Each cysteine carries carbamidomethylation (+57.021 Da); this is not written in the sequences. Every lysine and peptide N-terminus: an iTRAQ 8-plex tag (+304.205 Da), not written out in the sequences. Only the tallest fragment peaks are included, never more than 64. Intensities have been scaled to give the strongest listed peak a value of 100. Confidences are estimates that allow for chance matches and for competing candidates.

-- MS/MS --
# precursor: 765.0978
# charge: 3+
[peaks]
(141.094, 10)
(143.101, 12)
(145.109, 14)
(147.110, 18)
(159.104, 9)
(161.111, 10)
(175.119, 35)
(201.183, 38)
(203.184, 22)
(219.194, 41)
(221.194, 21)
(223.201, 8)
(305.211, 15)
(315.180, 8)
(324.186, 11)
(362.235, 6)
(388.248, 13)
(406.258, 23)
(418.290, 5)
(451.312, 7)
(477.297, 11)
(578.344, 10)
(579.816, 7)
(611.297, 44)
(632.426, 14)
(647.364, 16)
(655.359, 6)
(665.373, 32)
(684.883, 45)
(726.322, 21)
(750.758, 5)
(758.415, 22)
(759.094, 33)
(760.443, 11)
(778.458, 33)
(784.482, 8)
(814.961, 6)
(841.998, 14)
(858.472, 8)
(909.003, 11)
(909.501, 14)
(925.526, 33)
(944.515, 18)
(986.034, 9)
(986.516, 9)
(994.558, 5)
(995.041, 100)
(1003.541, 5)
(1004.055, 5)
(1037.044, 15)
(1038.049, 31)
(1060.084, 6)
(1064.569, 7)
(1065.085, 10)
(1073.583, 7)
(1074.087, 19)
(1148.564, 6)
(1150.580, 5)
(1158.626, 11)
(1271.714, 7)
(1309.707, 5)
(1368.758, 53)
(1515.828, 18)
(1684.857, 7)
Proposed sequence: TATSIFPIKDCYIR
Certainty: high
Modified residues: only the fixed ones
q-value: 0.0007
Source protein: Small ribosomal subunit protein eS1 (PHATRDRAFT_17545, B7FPM3)
Position in protein: 200-213
Protein's organism: Phaeodactylum tricornutum
Order taken from the database: C11-Y12
What each peak is:
175.119,y1
305.211,tag ion
406.258,b1
477.297,b2
578.344,b3
579.816,y6++
611.297,y4
647.364,b4-H2O
665.373,b4
684.883,y8++
726.322,y5
758.415,y9++
759.094,prec-H2O+++
760.443,b5-H2O
778.458,b5
784.482,b9++
814.961,y10++
841.998,b10++
858.472,y11++
909.003,y12++
909.501,y12++ iso1
925.526,b6
944.515,y13++
995.041,b12-NH3++
1003.541,b12++
1060.084,b13++
1158.626,y6
1271.714,y7
1368.758,y8
1515.828,y9

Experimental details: The sample was sourced from Phaeodactylum tricornutum. Conditions of this sample: material: cells. Proteolysis: trypsin. Acquisition was done on LTQ Orbitrap Velos.